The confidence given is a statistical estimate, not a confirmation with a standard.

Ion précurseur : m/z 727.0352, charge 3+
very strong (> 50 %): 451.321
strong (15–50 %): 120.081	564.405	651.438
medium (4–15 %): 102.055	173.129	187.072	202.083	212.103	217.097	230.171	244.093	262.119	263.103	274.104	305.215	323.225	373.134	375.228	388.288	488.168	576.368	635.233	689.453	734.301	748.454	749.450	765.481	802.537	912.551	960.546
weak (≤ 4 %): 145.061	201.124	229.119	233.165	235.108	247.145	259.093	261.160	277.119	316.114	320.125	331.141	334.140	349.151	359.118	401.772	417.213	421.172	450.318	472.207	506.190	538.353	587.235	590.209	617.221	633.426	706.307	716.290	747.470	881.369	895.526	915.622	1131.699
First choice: FDGGEEVFLSGEFNSLK[+304.2071] (very strong)
PTMs: a TMTpro tag on K17
Formula: C93[13C]7H148N20[15N]2O32
Mass error: +1.5 ppm
Protein match: 2,4-dienoyl-CoA reductase [(3E)-enoyl-CoA-producing], mitochondrial (Decr1, Q9CQ62)
Position in protein: 299-315
Neutral mass: 2178.084 Da
Order not shown by the fragments: F1-D2, G4-E5, L9-E12
Peak identities: {"451.321": "y1", "120.081": "immonium F", "564.405": "y2", "651.438": "y3", "765.481": "y4", "274.104": "internal-SGE", "262.119": "internal-FN", "187.072": "internal-GE", "734.301": "b7", "748.454": "y4-NH3", "305.215": "whole tag", "173.129": "internal-LS-CO", "263.103": "b2", "635.233": "b6", "373.134": "internal-GGEE", "244.093": "internal-GGE", "102.055": "immonium E", "202.083": "internal-NS", "912.551": "y5", "235.108": "a2", "895.526": "y5-NH3", "359.118": "internal-DGGE", "259.093": "internal-EE", "331.141": "internal-FNS-H2O", "233.165": "internal-FL-CO", "349.151": "internal-FNS", "421.172": "internal-SGEF", "201.124": "internal-LS", "747.470": "y4-H2O", "261.160": "internal-FL", "145.061": "internal-SG", "506.190": "b5", "617.221": "b6-H2O", "633.426": "y3-H2O", "881.369": "b8", "716.290": "b7-H2O", "247.145": "internal-VF", "316.114": "internal-GEE", "277.119": "internal-EF", "320.125": "b3", "229.119": "internal-EV", "334.140": "internal-GEF", "706.307": "a7"}

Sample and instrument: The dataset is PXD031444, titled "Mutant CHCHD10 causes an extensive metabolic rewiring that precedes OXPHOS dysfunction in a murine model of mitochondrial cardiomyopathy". Species: Mus musculus. Sample details: material: heart. Protease used: trypsin. Setup: Orbitrap Fusion Lumos, HCD.